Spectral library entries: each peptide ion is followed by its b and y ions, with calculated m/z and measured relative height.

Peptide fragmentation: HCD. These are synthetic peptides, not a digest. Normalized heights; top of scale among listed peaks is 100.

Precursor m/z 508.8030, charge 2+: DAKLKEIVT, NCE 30
120.066 100 y1
187.071 28 b2
219.134 59 y2
315.166 18 b3
343.198 12 b6^2
399.740 53 b7^2
415.771 40 y7^2
428.250 42 b4
449.274 96 b8^2
451.289 39 y8^2
461.261 11 y4
556.345 9 b5
589.356 20 y5
685.388 34 b6
702.440 26 y6
798.472 67 b7
830.535 13 y7
897.540 35 b8

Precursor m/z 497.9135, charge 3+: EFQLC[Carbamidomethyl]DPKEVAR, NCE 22
277.118 3 b2
345.224 1 y3
350.211 55 y6^2
405.177 2 b3
407.725 19 y7^2
474.267 3 y4
487.740 97 y8^2
544.282 100 y9^2
608.311 33 y10^2
681.845 2 y11^2
699.415 4 y6
793.319 1 b6

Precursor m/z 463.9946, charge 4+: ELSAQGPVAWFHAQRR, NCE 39
175.119 55 y1
243.134 8 b2
330.166 3 b3
331.220 2 y2
334.191 17 y5^2
407.725 25 y6^2
423.232 3 y10^3
459.279 3 y3
500.765 45 y7^2
530.316 8 y4
536.283 100 y8^2
585.818 51 y9^2
634.344 31 y10^2
662.855 39 y11^2
667.375 7 y5
726.884 5 y12^2
814.443 4 y6
1000.522 2 y7

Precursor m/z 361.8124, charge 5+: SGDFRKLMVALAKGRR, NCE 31
145.061 11 b2
175.119 27 y1
234.157 1 y6^3
258.672 11 y4^2
260.088 4 b3
294.190 55 y5^2
350.732 59 y6^2
386.251 100 y7^2
388.242 9 y3
402.722 4 b7^2
435.785 56 y8^2
466.966 2 y12^3
468.242 2 b8^2
501.305 33 y9^2
515.989 11 y13^3
516.336 13 y4
554.331 2 y14^3
557.848 4 y10^2
563.257 2 b5
587.374 6 y5
621.895 2 y11^2
691.352 3 b6
771.495 1 y7
804.436 1 b7

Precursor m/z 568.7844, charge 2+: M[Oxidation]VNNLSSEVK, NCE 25
147.113 20 y1
246.181 22 y2
247.111 47 b2
361.154 12 b3
375.224 4 y3
445.733 3 y8^2
462.256 17 y4
475.197 8 b4
549.288 53 y5
588.281 18 b5
662.372 19 y6
675.313 3 b6
776.415 23 y7
890.458 100 y8
989.526 9 y9
990.456 2 b9

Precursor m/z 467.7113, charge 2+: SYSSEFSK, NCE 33
147.113 15 y1
234.145 37 y2
251.103 18 b2
338.135 2 b3
381.213 30 y3
510.256 10 y4
597.288 18 y5
684.320 100 y6
847.383 3 y7

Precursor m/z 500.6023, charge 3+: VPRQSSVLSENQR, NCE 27
175.119 5 y1
303.178 3 y2
317.151 7 y5^2
328.180 11 b6^2
373.693 15 y6^2
377.714 6 b7^2
417.220 16 y3
434.256 2 b8^2
477.772 2 b9^2
481.288 1 b4
546.263 23 y4
568.320 2 b5
633.295 100 y5
652.339 2 y11^2
655.352 35 b6
663.344 4 b12^2
700.866 19 y12^2
746.379 46 y6
754.421 56 b7
845.448 4 y7
867.505 9 b8
954.537 1 b9

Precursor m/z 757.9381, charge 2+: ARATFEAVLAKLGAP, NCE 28
116.071 14 y1
187.108 7 y2
423.727 6 b8^2
480.269 13 b9^2
485.308 8 y5
515.788 6 b10^2
579.835 9 b11^2
636.377 67 b12^2
664.888 32 b13^2
676.341 10 b6
700.406 100 b14^2
747.378 13 b7
846.447 57 b8
959.531 53 b9
1030.568 84 b10
1158.663 20 b11

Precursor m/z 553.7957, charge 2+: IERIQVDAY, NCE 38
182.081 93 y1
243.134 6 b2
253.118 20 y2
320.692 11 b5^2
399.235 24 b3
427.740 4 b7^2
512.319 10 b4
640.378 41 b5
739.446 8 b6
854.473 100 b7
864.457 3 y7
925.510 12 b8
993.500 3 y8

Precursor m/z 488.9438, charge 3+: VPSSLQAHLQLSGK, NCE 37
147.113 42 y1
197.128 23 b2
204.134 70 y2
284.160 3 b3
291.166 100 y3
323.200 2 y6^2
371.193 2 b4
391.730 23 y7^2
404.250 46 y4
410.719 2 b8^2
427.248 11 y8^2
491.277 15 y9^2
531.291 2 b10^2
532.309 41 y5
547.819 26 y10^2
591.336 39 y11^2
612.335 1 b6
634.852 69 y12^2
645.393 58 y6
683.372 10 b7
782.452 49 y7
853.489 50 y8
981.548 20 y9
1094.632 6 y10
1181.664 4 y11
1268.696 4 y12

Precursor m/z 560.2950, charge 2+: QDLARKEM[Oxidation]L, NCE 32
132.102 33 y1
244.093 61 b2
279.137 27 y2
382.210 24 y6^2
438.752 86 y7^2
494.748 100 b8^2
496.266 41 y8^2
584.315 25 b5
712.410 31 b6
763.413 69 y6
841.453 45 b7
876.497 73 y7
991.524 37 y8

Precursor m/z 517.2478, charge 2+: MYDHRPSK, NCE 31
147.113 11 y1
234.145 3 y2
295.111 15 b2
312.682 40 y5^2
331.198 15 y3
370.196 29 y6^2
410.138 15 b3
444.195 3 b7^2
451.728 54 y7^2
487.299 19 y4
624.358 100 y5
703.298 14 b5
739.385 84 y6
887.383 4 b7
902.448 43 y7

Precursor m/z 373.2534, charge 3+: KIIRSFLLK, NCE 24
147.113 23 y1
242.186 2 b2
260.197 6 y2
429.782 11 b7^2
438.787 42 y7^2
486.324 9 b8^2
495.329 100 y8^2
607.381 1 y5
745.472 1 b6
858.556 9 b7